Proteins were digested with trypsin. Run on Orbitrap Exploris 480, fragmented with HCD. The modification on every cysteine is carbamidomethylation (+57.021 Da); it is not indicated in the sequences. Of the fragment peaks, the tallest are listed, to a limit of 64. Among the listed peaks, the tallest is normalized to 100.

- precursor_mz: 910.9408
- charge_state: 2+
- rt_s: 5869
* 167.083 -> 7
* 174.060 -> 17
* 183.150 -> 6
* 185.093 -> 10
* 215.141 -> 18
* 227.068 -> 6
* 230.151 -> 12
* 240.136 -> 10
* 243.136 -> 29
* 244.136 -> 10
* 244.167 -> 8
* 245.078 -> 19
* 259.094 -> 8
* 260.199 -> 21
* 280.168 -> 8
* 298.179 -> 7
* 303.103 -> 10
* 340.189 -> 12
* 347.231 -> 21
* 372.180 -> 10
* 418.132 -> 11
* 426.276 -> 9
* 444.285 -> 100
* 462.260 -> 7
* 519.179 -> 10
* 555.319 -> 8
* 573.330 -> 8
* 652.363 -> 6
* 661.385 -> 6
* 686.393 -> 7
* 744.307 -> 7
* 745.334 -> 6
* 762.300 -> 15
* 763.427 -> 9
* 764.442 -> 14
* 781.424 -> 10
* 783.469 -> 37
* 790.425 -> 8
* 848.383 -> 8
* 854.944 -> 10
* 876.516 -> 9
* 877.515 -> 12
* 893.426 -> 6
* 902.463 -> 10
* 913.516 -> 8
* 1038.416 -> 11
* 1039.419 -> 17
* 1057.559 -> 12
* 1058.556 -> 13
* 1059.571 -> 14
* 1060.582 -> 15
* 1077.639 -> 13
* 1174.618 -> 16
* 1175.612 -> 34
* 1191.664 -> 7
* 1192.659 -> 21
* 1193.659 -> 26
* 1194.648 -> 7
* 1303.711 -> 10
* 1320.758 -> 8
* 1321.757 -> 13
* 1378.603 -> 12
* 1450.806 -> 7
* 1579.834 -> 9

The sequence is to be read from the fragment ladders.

Precursor m/z = 910.9408, charge = 2+, neutral mass = 1819.867 Da.

The y ions, taken from the C-terminus, build up from water plus a proton (19.018):
y2 260.199: +241.181 = maybe K + L/I; order not shown
y3 347.231: +87.032 = S
y4 444.285: +97.054 = P
y5 573.330: +129.045 = E
y7 783.469: +210.139 = maybe L/I + P; order not shown
y9 1059.571: +276.102 = maybe E + F; order not shown
y10 1174.618: +115.047 = D
Subtracting the last y ion from MH+: 646.26 = an open gap

b series from the N-terminal end, starting value H+ (1.007):
b1 174.060: +173.053 = M with the terminal +42.01
b2 303.103: +129.043 = E
b3 418.132: +115.029 = D
b4 519.179: +101.047 = T
b6 762.300: +243.121 = maybe D + K, or R + S; order not shown
b8 1038.416: +276.116 = maybe E + F; order not shown

The complement of y 1174.618 lies 128.08 from b 519.179: K

Result: [+42.0106]-MEDTKD{276.116}{210.139}EPS{241.181}, incomplete where a mass is shown.

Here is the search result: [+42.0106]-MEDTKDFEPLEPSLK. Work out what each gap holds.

FE accounts for the 276.116 gap (calc. 276.111).
PL accounts for the 210.139 gap (calc. 210.137).
LK accounts for the 241.181 gap (calc. 241.179).
Total: 1819.855 Da calculated, 1819.867 Da from the precursor.

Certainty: firm, 99%
Assigned peaks: y2 (260.199) | y3 (347.231) | y4 (444.285) | y5 (573.330) | y7 (783.469) | y9 (1059.571) | y10 (1174.618) | b1 (174.060) | b2 (303.103) | b3 (418.132) | b4 (519.179) | b6 (762.300) | b8 (1038.416) | y4-H2O (426.276) | y5-H2O (555.319) | internal-PSL-H2O (280.168) | internal-PSL (298.179) | internal-EPL (340.189) | y9 M+1 (1060.582)